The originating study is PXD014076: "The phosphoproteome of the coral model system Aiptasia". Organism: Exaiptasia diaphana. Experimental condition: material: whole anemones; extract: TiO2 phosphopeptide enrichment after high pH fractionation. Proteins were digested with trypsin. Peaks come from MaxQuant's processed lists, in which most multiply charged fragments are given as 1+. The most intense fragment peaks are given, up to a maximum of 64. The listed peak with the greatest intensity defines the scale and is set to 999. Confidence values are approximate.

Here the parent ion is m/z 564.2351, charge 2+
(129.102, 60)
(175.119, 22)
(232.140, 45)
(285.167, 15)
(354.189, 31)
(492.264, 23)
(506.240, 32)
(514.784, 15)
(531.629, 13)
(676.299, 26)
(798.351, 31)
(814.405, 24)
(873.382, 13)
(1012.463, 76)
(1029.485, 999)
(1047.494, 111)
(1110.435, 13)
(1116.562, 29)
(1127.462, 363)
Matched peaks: y1 (175.119), y2 (232.140), y5 (676.299), b2 (285.167), y7-H3PO4 (873.382), b3-H3PO4 (354.189), b6-H3PO4 (798.351), p (1127.462)
ID: RQS(+79.97)WEEGR
Confidence: highly likely
Runners-up: none in contention
Calculated mass: 1126.4557 Da
Share of listed intensity explained: 28%
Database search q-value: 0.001
Protein's organism: Exaiptasia diaphana
Observed mass: 1126.456 Da